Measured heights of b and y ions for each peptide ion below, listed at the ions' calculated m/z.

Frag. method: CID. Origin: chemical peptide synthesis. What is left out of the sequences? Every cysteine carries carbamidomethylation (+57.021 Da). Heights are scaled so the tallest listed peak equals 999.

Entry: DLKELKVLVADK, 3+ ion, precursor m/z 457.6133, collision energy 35
147.1128 45 y1
229.1183 104 b2
243.6316 30 b4²⁺
262.1397 45 y2
273.1683 30 y5²⁺
300.1736 30 b5²⁺
322.7025 119 y6²⁺
333.1768 119 y3
357.2133 104 b3
364.2211 45 b6²⁺
386.7500 89 y7²⁺
413.7553 298 b7²⁺
432.2453 388 y4
443.2920 999 y8²⁺
470.2973 75 b8²⁺
486.2558 268 b4
507.8133 134 y9²⁺
519.8315 45 b9²⁺
545.3293 492 y5
555.3501 149 b10²⁺
571.8608 746 y10²⁺
599.3399 209 b5
612.8635 179 b11²⁺
628.4028 134 y11²⁺
644.3978 298 y6
727.4349 149 b6
826.5033 30 b7

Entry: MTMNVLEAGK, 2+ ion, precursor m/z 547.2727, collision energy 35
204.1343 60 y2
233.0954 230 b2
275.1714 190 y3
364.1359 20 b3
365.7083 10 y7²⁺
404.2140 260 y4
431.2286 170 y8²⁺
478.1789 80 b4
481.7524 280 y9²⁺
517.2980 669 y5
577.2473 210 b5
616.3665 160 y6
690.3314 140 b6
730.4094 370 y7
819.3739 120 b7
861.4499 999 y8
890.4110 80 b8
947.4325 70 b9
962.4976 430 y9

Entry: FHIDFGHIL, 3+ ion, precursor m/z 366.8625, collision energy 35
132.1019 64 y1
199.6130 11 b3²⁺
220.1368 11 y4²⁺
245.1860 32 y2
257.1264 483 b4²⁺
285.1346 107 b2
293.6710 419 y5²⁺
330.6606 215 b5²⁺
351.1845 150 y6²⁺
359.1714 32 b6²⁺
382.2449 43 y3
398.2187 75 b3
407.7265 54 y7²⁺
427.7008 204 b7²⁺
439.2664 999 y4
476.2560 161 y8²⁺
484.2429 462 b8²⁺
513.2456 505 b4
586.3348 247 y5

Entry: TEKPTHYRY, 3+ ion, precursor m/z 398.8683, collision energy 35
169.5948 30 y2²⁺
231.0975 120 b2
319.6559 80 y4²⁺
338.1823 100 y2
347.6796 60 b6²⁺
359.1925 50 b3
370.1797 10 y5²⁺
418.7061 200 y6²⁺
482.7536 999 y7²⁺
501.2456 240 y3
507.2618 20 b8²⁺
547.2749 80 y8²⁺
557.2930 10 b5
638.3045 30 y4
739.3522 10 y5
836.4050 40 y6

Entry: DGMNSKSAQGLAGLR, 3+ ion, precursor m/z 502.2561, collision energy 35
173.0557 20 b2
175.1190 30 y1
265.1765 30 y5²⁺
288.2030 40 y2
293.6872 20 y6²⁺
304.0962 90 b3
317.1367 10 b6²⁺
345.2245 529 y3
357.7165 130 y7²⁺
393.2350 40 y8²⁺
396.1713 40 b8²⁺
416.2616 679 y4
418.1391 90 b4
436.7511 70 y9²⁺
460.2005 330 b9²⁺
488.7113 160 b10²⁺
529.3456 100 y5
544.3146 290 y11²⁺
545.2533 360 b11²⁺
580.7719 440 b12²⁺
586.3671 500 y6
601.3360 999 y12²⁺
609.2826 50 b13²⁺
633.2661 50 b6
665.8246 40 b14²⁺
666.8563 150 y13²⁺
695.3670 30 y14²⁺
714.4257 50 y7
720.2981 20 b7
791.3352 100 b8
919.3938 40 b9
976.4153 40 b10

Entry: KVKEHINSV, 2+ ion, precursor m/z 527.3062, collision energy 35
205.1183 80 y2
228.1707 130 b2
285.1557 20 y5²⁺
311.6872 10 b5²⁺
319.1612 120 y3
356.2656 100 b3
368.2292 40 b6²⁺
413.7245 100 y7²⁺
425.2507 549 b7²⁺
432.2453 70 y4
463.2587 100 y8²⁺
468.7667 999 b8²⁺
485.3082 100 b4
569.3042 190 y5
622.3671 230 b5
698.3468 130 y6
735.4512 490 b6
826.4418 400 y7
849.4941 110 b7
925.5101 330 y8
936.5261 20 b8

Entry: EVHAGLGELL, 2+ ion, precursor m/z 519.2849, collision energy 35
229.1183 10 b2
245.1860 280 y2
366.1772 30 b3
374.2286 30 y3
397.1956 70 b8²⁺
405.2294 20 y8²⁺
431.2500 80 y4
437.2143 20 b4
453.7376 999 b9²⁺
454.7636 20 y9²⁺
544.3341 10 y5
601.3555 10 y6
607.3198 80 b6
664.3413 30 b7
672.3926 20 y7
793.3839 380 b8
809.4516 40 y8
906.4680 330 b9

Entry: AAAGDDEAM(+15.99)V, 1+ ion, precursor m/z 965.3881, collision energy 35
336.1588 50 y3
386.1670 40 b5
465.2014 30 y4
501.1940 60 b6
580.2283 80 y5
630.2366 310 b7
695.2552 40 y6
701.2737 669 b8
752.2767 280 y7
823.3138 969 y8
848.3091 999 b9
894.3510 30 y9